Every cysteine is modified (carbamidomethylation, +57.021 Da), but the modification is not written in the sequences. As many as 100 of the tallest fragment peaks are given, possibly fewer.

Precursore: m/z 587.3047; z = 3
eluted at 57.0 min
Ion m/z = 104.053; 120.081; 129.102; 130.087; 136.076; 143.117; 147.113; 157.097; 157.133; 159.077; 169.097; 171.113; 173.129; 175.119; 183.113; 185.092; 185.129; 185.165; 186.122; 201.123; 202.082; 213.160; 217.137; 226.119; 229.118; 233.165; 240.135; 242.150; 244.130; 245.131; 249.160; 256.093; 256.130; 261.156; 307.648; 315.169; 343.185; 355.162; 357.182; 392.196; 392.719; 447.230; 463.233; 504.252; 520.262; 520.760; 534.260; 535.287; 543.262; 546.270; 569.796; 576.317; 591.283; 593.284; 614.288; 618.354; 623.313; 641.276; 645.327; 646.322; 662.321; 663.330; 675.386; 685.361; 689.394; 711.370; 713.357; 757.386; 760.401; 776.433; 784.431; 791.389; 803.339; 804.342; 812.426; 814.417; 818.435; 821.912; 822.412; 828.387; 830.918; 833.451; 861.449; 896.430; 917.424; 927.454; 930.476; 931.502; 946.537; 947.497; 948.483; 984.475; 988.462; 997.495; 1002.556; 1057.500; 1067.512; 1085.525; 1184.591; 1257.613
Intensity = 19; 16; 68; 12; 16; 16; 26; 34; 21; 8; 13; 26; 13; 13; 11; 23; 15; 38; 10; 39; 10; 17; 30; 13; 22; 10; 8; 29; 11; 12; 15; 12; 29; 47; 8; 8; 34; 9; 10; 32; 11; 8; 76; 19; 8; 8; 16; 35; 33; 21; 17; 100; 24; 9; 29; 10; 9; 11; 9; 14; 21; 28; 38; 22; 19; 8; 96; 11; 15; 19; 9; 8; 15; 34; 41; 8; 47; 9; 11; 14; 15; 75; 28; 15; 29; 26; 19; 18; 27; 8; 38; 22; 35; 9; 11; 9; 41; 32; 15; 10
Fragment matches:
m/z 147.113: y1+ +K
m/z 261.156: y2+ +N
m/z 392.196: y3+ +M
m/z 463.233: y4+ +A
m/z 576.317: y5+ +I
m/z 675.386: y6+ +V
m/z 776.433: y7+ +T
m/z 833.451: y8+ +G
m/z 948.483: y9+ +D
m/z 830.918: y15++
m/z 614.288: b5+
m/z 307.648: b5++
m/z 713.357: b6+ +V
m/z 357.182: b6++
m/z 812.426: b7+ +V
m/z 927.454: b8+ +D
m/z 984.475: b9+ +G
m/z 1085.525: b10+ +T
m/z 543.262: b10++
m/z 1184.591: b11+ +V
m/z 129.102: y1-H2O+
m/z 130.087: y1-NH3+
m/z 244.130: y2-NH3+
m/z 930.476: y9-H2O+
m/z 821.912: y15-H2O++
m/z 822.412: y15-NH3++
m/z 1067.512: b10-H2O+
m/z 534.260: b10-H2O++
m/z 186.122: a2+
m/z 685.361: a6+
m/z 784.431: a7+
m/z 157.133: int IA-CO
m/z 159.077: int GT
m/z 173.129: int TV-CO
m/z 183.113: int TV-H2O
m/z 185.129: int IA
m/z 185.165: int VI-CO
m/z 201.123: int TV
m/z 213.160: int VI
m/z 229.118: int EV
m/z 104.053: Imm-M
Ranking: {"VNDREVVDGTVIAMNK": "confident, 99%"}
PTMs: none
Formula: C73H126N22O26S
Intensity explained: 54%
Backbone bonds with an ion: 12 of 15
Neutral mass: 1758.892 Da
Residues whose order the peaks leave open: N2-E5
Probably co-isolated: VAAIEASSVGIR [z=2] - b2+ 171.113, y1+ 175.119, b3+ 242.150, y6+ 618.354, y7+ 689.394, y8+ 818.435, y10+ 1002.556

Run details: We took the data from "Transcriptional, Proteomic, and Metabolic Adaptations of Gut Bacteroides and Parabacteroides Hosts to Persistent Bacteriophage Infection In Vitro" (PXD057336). Digestion: trypsin. The peptide ions were fragmented by HCD; the mass spectrometer was Orbitrap Exploris 480.